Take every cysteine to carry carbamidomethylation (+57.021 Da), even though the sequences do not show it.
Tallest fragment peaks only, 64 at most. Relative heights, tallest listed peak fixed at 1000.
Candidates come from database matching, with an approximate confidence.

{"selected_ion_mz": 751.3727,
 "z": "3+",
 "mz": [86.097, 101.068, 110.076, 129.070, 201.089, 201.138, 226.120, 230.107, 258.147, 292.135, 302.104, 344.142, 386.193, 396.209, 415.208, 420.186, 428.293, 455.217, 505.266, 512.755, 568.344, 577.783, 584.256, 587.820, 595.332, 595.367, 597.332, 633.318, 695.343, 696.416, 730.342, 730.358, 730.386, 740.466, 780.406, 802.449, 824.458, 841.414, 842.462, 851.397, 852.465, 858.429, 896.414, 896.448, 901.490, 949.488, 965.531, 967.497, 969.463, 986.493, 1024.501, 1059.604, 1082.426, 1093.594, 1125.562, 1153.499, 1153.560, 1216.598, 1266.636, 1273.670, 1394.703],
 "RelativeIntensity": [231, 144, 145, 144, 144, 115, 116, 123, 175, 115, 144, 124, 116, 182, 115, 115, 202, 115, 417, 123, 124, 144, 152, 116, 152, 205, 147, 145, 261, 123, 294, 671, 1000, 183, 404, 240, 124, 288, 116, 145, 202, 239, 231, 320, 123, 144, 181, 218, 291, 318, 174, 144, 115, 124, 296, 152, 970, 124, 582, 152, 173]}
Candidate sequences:
* ADDPLRLDQELQQPQTQEK, 0.99
Mods: none
Error: -5.2 ppm
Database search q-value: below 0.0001
Source protein: TP53-binding protein 1 (TP53BP1, Q12888)
Taxon: Homo sapiens
Neutral mass: 2251.096 Da
Stretches of unproven order: A1-D3, P4-D8, T16-K19
Ion assignments: 86.097 (L/I immonium), 226.120 (int. QP), 258.147 (y2-H2O), 302.104 (b3), 505.266 (y4), 512.755 (b9++), 633.318 (y5), 730.386 (y6), 841.414 (y7-NH3), 858.429 (y7), 896.448 (b8), 967.497 (y16-NH3++), 969.463 (y8-NH3), 986.493 (y8), 1024.501 (b9), 1125.562 (a10), 1153.560 (b10), 1266.636 (b11), 1394.703 (b12)

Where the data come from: Origin (species): Homo sapiens. Proteins were cut into peptides with trypsin. Acquisition was done on TripleTOF 5600.